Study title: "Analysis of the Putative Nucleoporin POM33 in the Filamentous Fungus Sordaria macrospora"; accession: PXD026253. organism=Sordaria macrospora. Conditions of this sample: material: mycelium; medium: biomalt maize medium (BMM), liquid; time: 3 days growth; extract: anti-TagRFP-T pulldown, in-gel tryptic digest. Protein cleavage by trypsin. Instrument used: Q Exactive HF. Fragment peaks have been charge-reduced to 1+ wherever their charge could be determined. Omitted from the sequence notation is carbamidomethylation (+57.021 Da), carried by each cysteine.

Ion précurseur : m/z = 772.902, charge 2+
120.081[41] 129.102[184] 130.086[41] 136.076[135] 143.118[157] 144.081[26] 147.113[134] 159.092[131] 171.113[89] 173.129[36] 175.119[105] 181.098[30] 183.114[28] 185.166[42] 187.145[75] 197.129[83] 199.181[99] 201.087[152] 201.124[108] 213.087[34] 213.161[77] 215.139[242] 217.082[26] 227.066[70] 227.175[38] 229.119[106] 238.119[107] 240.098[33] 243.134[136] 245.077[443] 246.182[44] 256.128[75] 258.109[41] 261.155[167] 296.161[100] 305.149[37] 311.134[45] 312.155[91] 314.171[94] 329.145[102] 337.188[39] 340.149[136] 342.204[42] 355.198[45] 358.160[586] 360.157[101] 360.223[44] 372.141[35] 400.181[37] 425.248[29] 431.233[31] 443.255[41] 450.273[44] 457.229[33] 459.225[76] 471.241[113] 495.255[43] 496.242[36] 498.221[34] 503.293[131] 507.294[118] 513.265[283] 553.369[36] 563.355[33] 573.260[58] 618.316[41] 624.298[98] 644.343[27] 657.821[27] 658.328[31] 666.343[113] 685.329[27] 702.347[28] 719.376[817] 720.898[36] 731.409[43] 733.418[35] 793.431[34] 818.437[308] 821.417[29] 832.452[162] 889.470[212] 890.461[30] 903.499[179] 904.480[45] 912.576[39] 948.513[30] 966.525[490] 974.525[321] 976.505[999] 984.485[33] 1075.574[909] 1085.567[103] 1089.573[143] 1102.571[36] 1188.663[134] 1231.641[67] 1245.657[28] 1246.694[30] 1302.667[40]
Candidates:
* ELAEQAALPDFVNK | 99%
PTMs: none
Formula: C69H109N17O23
Bond coverage: 11 of 13
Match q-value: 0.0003
From protein: Citrate synthase (SMACR_05990, A0A8S8ZT26)
Position in protein: 140-153
Precursor neutral mass: 1543.789 Da
Order not fixed by the main ion series: E1-L2, P9-D10
Fragment ions:
ion	m/z
immonium F	120.08
y1-H2O	129.10
y1-NH3	130.09
y1	147.11
a2	215.14
b2	243.13
y2	261.16
b3-H2O	296.16
AEQ-H2O internal	311.13
b3	314.17
AEQ internal	329.15
PDF internal	360.16
y3	360.22
AEQA internal	400.18
PDFV internal	459.23
y4	507.29
b6-H2O	624.30
y6-NH3	702.35
y6	719.38
y7	832.45
y8	903.50
y9	974.53
y10-NH3	1085.57
y10	1102.57
y11	1231.64
y12	1302.67